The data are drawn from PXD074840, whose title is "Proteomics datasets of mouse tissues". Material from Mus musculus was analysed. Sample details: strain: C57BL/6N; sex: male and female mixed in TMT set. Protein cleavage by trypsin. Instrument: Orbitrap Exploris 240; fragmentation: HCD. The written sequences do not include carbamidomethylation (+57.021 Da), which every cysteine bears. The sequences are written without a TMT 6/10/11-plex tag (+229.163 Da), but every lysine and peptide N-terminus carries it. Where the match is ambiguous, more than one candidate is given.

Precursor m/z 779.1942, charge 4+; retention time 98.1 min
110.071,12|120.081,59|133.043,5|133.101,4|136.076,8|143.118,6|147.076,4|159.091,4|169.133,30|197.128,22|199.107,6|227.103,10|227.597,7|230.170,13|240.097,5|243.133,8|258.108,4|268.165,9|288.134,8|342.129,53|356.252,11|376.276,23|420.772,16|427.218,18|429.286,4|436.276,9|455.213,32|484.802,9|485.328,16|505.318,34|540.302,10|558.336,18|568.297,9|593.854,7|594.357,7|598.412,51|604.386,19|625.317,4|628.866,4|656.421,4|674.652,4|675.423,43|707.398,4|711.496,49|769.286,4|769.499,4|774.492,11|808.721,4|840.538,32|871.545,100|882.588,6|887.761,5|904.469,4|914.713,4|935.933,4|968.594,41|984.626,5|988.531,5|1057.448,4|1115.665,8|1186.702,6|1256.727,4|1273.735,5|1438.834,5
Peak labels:
871.545 → y6
120.081 → immonium F
342.129 → PED internal
598.412 → b4
711.496 → b5
675.423 → y4
968.594 → b7
505.318 → y2
840.538 → b6
455.213 → IPED internal
169.133 → PV-CO internal
376.276 → y1
197.128 → PV internal
604.386 → y3
485.328 → b3
230.170 → tag ion
774.492 → y5
227.103 → PE internal
436.276 → y6 2+
268.165 → GIP internal
568.297 → PEDII internal
1115.665 → b8
243.133 → LE internal
199.107 → PE-CO internal
1186.702 → b9
1438.834 → y11
1273.735 → b10
984.626 → y7
240.097 → EQ-H2O internal
258.108 → EQ internal
Candidate: AIALLEQFASMTGIPEDIIPVAVEK
P(correct): 0.99
PTMs: only the fixed ones
Chemical formula: C137[13C]8H239N29[15N]2O41S
Monoisotopic mass: 3112.7500 Da
Precursor mass error: -0.7 ppm
Share of listed intensity explained: 76%
Backbone bonds with an ion: 16 of 24
Source protein: Carboxylesterase 1F (Ces1f, Q91WU0)
Protein's organism: Mus musculus
Observed mass: 3112.748 Da
Order not fixed by the main ion series: A1-A3, M11-I14, P15-I18